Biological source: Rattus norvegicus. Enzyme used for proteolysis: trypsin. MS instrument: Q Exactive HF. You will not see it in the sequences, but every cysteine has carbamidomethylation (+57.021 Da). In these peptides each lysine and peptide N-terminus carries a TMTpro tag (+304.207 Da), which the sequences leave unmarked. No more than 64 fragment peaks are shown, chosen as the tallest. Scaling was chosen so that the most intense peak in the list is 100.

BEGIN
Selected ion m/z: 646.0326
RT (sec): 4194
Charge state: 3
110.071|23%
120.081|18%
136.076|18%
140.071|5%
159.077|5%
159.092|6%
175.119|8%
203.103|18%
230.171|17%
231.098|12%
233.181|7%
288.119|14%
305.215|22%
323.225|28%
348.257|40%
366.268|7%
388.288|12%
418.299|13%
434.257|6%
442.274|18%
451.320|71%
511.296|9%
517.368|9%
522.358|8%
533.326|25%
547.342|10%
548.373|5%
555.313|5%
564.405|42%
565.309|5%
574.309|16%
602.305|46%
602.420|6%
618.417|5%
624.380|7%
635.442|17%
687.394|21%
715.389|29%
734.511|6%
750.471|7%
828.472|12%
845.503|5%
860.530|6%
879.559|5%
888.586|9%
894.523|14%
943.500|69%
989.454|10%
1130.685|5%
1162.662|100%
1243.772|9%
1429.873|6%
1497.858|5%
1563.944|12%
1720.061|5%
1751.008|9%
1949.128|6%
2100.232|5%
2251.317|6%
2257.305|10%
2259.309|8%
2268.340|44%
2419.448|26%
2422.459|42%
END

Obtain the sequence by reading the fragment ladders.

From precursor m/z 646.0326 and charge 3+, the neutral mass comes to 1935.076 Da.

Stepping through the y ions from the C-terminus, beginning from water plus a proton (19.018):
y1 451.320: +432.302 = K(+304.21)
y2 564.405: +113.085 = L/I
y3 635.442: +71.037 = A
y4 750.471: +115.029 = a gap consistent with D
y6 894.523: +144.052 = maybe G + S; order not shown
Subtract the last y ion from the whole peptide (MH+): 1041.56 = an unread stretch

b-ion series, N-terminus onward, starting at 1.007 (a proton):
b1 442.274: +441.267 = H with the terminal +304.21
b2 602.305: +160.031 = C(+57.02)
b3 715.389: +113.084 = L/I
b4 828.472: +113.083 = L/I
b5 943.500: +115.028 = D

Across the two ladders, b 943.500 to the complement of y 894.523: 99.07 = V

That gives HCLLDV{144.052}{115.029}ALK; these steps do not settle the rest. L is written for L/I.

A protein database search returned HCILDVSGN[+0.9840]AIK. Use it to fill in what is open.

SG weighs 144.053, for the gap of 144.052.
N[+0.9840] weighs 115.027, for the gap of 115.029.
Total: 1935.074 Da calculated, 1935.076 Da from the precursor.

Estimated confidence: 99%
Identified fragments: 451.320: y1, 564.405: y2, 635.442: y3, 750.471: y4, 894.523: y6, 442.274: b1, 602.305: b2, 715.389: b3, 828.472: b4, 943.500: b5, 565.309: b7++, 618.417: y3-NH3, 574.309: a2, 687.394: a3, 110.071: imm H, 305.215: whole tag